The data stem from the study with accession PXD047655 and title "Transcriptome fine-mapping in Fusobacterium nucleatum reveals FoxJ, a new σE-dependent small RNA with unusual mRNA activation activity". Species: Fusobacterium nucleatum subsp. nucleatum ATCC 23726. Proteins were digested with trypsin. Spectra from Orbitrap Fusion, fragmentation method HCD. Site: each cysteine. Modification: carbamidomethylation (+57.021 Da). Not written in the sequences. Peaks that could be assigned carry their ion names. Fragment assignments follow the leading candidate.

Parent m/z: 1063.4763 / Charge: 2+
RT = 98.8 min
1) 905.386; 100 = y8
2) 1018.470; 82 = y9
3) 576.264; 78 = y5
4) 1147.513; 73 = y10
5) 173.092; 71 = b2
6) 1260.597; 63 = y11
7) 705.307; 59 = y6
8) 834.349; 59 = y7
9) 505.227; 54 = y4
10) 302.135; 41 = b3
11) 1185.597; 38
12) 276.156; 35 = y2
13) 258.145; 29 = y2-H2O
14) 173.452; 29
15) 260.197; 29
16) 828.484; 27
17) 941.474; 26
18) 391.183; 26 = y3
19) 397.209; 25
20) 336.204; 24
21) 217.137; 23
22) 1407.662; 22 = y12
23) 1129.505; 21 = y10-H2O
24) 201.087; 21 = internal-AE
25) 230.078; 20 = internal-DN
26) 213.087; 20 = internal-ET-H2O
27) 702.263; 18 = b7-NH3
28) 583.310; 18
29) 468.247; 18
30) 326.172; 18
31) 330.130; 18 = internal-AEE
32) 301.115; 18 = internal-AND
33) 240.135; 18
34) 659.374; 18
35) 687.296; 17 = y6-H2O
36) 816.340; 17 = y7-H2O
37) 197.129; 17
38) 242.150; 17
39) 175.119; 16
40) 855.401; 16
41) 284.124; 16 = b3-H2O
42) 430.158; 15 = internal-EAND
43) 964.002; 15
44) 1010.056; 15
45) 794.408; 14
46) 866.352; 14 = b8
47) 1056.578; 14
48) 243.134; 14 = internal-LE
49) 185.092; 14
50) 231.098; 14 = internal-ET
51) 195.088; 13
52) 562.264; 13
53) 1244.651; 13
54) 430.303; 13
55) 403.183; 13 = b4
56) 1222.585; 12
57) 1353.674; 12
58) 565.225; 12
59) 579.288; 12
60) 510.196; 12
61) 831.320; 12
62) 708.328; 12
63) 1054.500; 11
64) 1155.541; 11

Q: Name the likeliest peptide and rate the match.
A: TAETSDNFLELAEEANDEK [0.99]

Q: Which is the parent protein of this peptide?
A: Tetratricopeptide repeat protein (HMPREF0397_0379, D5RAZ4), residues 53 to 71.

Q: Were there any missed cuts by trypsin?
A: Missed cleavages: none.